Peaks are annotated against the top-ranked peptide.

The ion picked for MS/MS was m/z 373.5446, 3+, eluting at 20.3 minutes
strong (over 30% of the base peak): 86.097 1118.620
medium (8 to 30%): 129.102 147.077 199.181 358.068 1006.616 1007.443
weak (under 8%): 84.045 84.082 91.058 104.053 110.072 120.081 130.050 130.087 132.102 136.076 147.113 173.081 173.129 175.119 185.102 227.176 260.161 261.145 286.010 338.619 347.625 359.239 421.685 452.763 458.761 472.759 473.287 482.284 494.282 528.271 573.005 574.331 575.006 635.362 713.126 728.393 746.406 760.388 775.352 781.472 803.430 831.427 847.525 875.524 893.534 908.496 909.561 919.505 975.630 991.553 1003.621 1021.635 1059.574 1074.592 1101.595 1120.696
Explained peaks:
y1 175.119
y3 359.239
y4 473.287
y5 574.331
b6 760.388
b7 831.427
b8++ 472.759
b4-NH3 528.271
a7 803.430
precursor 1118.620
L/I immonium 86.097
M immonium 104.053
Ranking: {"RRTMTNALR": "strong"}
Molecular formula: C44H83N19O13S
Calculated mass: 1117.6138 Da
Mass error: -1.7 ppm
Share of listed intensity explained: 41%
Bond coverage: 5 of 8
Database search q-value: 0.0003
Source protein: 26S proteasome non-ATPase regulatory subunit 3 (PSMD3, O43242)
Stretches of unproven order: R1-M4

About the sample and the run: Source organism: Homo sapiens. Sample details: material: lung tumor tissue; clinical group: non-small cell lung carcinoma; extract: MHC class I immunoprecipitation (W6/32), eluted peptides. No protease was added before measurement. The instrument in this experiment was orbitrap.